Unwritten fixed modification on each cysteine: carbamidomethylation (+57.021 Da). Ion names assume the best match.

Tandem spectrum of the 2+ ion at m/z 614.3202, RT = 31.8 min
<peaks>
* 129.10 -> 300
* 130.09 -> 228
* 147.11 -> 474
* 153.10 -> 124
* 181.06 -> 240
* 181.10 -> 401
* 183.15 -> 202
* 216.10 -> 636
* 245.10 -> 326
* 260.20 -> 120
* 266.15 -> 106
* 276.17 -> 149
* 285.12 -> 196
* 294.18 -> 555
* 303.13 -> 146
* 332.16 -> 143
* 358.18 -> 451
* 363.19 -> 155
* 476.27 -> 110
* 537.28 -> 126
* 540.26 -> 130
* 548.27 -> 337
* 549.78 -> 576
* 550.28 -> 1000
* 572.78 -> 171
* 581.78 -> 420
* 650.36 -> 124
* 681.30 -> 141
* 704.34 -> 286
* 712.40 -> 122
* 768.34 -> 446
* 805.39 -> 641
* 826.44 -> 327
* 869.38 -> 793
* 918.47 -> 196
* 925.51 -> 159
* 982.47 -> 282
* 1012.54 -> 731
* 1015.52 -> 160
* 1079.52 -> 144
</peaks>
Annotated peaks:
y1 +K: 147.11
y3 +SE: 363.19
y4 +L: 476.27
y6 +VH: 712.40
y7 +N: 826.44
y8 +V: 925.51
y9 +S: 1012.54
b2 +SQ: 216.10
b3 +S: 303.13
y1-H2O: 129.10
y1-NH3: 130.09
b3-H2O: 285.12
Top candidate: SQSVNVHLSEK - confident, 99%
Modifications: none
Elemental formula: C51H86N16O19
Share of listed intensity explained: 29%
Backbone bonds with an ion: 7 of 10
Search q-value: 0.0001
Measured neutral mass: 1226.626 Da
Order not fixed by the main ion series: S1-Q2, V6-H7, S9-E10
Likely also present: M(+15.99)PITSNCM(+15.99)IK/2 at m/z 613.78, with b2 245.10, y2 260.20, b3 358.18, y5 681.30, y6 768.34, y7 869.38, y8 982.47, y9 1079.52

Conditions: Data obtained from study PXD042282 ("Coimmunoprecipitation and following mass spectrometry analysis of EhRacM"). Species sampled: Entamoeba histolytica HM-1:IMSS. Sample details: strain: HM-1:IMSS; material: trophozoites; genotype: HA-EhRacM overexpression; treatment: DSP crosslinking; medium: BIS medium; extract: anti-HA co-immunoprecipitation eluate. The protease used was trypsin. The measurements were made on Orbitrap Fusion Lumos.